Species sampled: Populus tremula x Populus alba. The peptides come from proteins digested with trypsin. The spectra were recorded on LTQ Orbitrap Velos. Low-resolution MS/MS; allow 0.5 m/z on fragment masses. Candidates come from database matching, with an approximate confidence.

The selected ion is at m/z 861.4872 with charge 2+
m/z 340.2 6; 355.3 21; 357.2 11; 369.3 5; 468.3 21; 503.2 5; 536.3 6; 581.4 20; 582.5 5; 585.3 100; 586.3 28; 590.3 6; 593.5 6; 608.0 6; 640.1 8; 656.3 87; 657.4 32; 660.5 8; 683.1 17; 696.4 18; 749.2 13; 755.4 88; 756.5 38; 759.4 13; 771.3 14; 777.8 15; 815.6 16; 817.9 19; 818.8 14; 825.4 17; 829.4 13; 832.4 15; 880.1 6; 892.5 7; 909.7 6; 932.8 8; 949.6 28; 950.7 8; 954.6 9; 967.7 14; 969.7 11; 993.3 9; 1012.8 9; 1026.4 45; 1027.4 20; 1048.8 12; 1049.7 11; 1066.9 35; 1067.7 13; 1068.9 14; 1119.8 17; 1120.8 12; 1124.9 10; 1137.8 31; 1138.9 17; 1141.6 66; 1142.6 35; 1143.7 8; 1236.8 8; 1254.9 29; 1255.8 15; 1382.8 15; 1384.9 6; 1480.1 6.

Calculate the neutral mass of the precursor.
Take the m/z, subtract 1.00728, multiply what remains by 2, and you get 1720.960 Da.

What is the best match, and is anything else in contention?
LIIQIDGTIVAPDEPK (very high)

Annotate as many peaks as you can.
585.3 = y(5)+; 656.3 = y(6)+; 755.4 = y(7)+; 969.7 = y(9)+; 1026.4 = y(10)+; 1141.6 = y(11)+; 1254.9 = y(12)+; 1382.8 = y(13)+; 340.2 = b(3)+; 468.3 = b(4)+; 581.4 = b(5)+; 696.4 = b(6)+; 967.7 = b(9)+; 1066.9 = b(10)+; 1137.8 = b(11)+; 355.3 = y(3)-H2O+; 949.6 = b(9)-H2O+; 1048.8 = b(10)-H2O+; 1119.8 = b(11)-H2O+; 582.5 = b(5)+ isotope; 586.3 = y(5)+ isotope; 657.4 = y(6)+ isotope; 756.5 = y(7)+ isotope; 950.7 = b(9)-H2O+ isotope; 1027.4 = y(10)+ isotope; 1067.7 = b(10)+ isotope; 1120.8 = b(11)-H2O+ isotope; 1138.9 = b(11)+ isotope; 1142.6 = y(11)+ isotope; 1255.8 = y(12)+ isotope